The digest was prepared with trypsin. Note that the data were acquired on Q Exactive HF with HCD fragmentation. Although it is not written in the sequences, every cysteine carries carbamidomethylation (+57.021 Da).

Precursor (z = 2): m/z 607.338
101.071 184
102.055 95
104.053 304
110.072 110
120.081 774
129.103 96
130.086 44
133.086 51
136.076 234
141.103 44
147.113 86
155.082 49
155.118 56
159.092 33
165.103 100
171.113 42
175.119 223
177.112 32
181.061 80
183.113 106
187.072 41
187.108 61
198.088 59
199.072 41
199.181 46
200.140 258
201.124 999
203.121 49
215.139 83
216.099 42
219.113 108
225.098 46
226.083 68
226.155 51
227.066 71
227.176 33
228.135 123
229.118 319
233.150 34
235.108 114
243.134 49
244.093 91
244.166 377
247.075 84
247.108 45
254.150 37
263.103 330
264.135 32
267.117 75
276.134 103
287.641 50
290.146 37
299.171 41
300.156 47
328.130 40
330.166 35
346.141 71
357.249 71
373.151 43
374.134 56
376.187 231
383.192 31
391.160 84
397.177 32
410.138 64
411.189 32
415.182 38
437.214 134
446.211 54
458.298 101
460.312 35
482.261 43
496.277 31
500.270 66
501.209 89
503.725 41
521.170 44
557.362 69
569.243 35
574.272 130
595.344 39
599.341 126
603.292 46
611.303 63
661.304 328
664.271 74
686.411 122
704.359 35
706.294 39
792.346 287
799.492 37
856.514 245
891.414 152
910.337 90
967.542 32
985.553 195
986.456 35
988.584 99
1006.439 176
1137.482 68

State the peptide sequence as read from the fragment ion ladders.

A neutral mass of 1212.661 Da follows from the precursor at m/z 607.338 with charge 2+.

y series read C-terminus first; origin at water plus a proton (19.018):
y1 147.113: +128.095 = K
y2 244.166: +97.053 = P
y3 357.249: +113.083 = L/I
y4 458.298: +101.049 = T
y5 557.362: +99.064 = V
y6 686.411: +129.049 = E
y7 799.492: +113.081 = L/I
y8 856.514: +57.022 = G
y9 985.553: +129.039 = E
MH+ - last y ion: 228.12 = maybe D + L/I, or E + V; order not shown

For the b series, read from the N-terminus and start from a proton (1.007):
b2 229.118: +228.111 = maybe D + L/I, or E + V, or M + P; order not shown
b? 415.182: +186.064 = maybe W, or A + D, or E + G; order not shown

That gives {228.111}EGLEVTLPK; these steps do not settle the rest. L = Leu or Ile.

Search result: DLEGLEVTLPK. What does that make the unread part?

The gap of 228.111 is DL, calculated 228.111.
Calculated mass 1212.660 Da; observed 1212.661 Da.

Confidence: almost certain
Assigned peaks:
- 102.055: imm E
- 129.103: y1-H2O
- 130.086: y1-NH3
- 147.113: y1
- 201.124: a2
- 226.155: y2-H2O
- 229.118: b2
- 244.166: y2
- 300.156: internal-LEG
- 330.166: a3
- 357.249: y3
- 415.182: b4
- 458.298: y4
- 557.362: y5
- 686.411: y6
- 799.492: y7
- 856.514: y8
- 967.542: y9-H2O
- 985.553: y9